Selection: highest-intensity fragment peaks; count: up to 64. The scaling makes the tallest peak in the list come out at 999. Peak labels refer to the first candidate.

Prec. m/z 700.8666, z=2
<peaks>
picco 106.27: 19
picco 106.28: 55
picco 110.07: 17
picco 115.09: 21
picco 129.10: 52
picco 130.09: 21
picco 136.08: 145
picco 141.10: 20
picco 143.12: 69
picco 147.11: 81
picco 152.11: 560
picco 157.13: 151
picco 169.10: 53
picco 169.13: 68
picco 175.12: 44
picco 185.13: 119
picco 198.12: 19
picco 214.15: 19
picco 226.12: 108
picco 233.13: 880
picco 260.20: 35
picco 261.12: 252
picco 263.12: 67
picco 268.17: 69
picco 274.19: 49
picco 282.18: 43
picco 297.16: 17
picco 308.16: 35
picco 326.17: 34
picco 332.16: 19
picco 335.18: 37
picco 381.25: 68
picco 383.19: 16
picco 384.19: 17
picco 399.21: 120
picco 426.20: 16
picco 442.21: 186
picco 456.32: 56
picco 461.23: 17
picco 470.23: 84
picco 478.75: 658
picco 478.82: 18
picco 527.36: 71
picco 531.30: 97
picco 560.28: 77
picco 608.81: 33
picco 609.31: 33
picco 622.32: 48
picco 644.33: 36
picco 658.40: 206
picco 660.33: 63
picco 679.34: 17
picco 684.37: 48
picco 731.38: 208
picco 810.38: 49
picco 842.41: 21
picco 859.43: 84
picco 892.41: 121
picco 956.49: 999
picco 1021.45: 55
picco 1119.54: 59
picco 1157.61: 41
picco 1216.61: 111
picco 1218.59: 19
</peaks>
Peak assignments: 147.11 [y1+ +K] | 335.18 [y3+ +GM] | 531.30 [y4+ +K[Crotonyl]] | 660.33 [y5+ +E] | 731.38 [y6+ +A] | 859.43 [y7+ +Q] | 956.49 [y8+ +P] | 478.75 [y8++] | 1119.54 [y9+ +Y] | 560.28 [y9++] | 1216.61 [y10+ +P] | 608.81 [y10++] | 644.33 [y11++ +A] | 185.13 [b2+ +IA] | 282.18 [b3+ +P] | 129.10 [y1-H2O+] | 130.09 [y1-NH3+] | 261.12 [y2-NH3+] | 842.41 [y7-NH3+] | 470.23 [y8-NH3++] | 157.13 [a2+] | 141.10 [internal AP-CO] | 169.10 [internal AP] | 198.12 [internal PQ-CO] | 226.12 [internal PQ] | 297.16 [internal PQA] | 308.16 [internal EK[Crotonyl]-H2O] | 326.17 [internal EK[Crotonyl]] | 332.16 [internal APY] | 383.19 [internal EK[Crotonyl]G] | 426.20 [internal PQAE] | 622.32 [internal PQAEK[Crotonyl]] | 679.34 [internal PQAEK[Crotonyl]G] | 136.08 [imm. Y] | 609.31 [y10++ isotope]
ID: IAPYPQAEK[Crotonyl]GMK
Est. probability: 99%
Modifications: crotonylation on K9; Elemental formula: C64H101N15O18S; Calculated monoisotopic mass: 1399.7170 Da; Matched intensity: 56%; Bond coverage: 10 of 11; Taxon: Escherichia coli

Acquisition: Biological source: Escherichia coli. Recorded for this sample: material: whole-cell protein; genotype: wild type; extract: crotonyl-lysine peptide enrichment. Digestion enzyme: trypsin. Fragmentation by HCD; spectra measured on Q Exactive.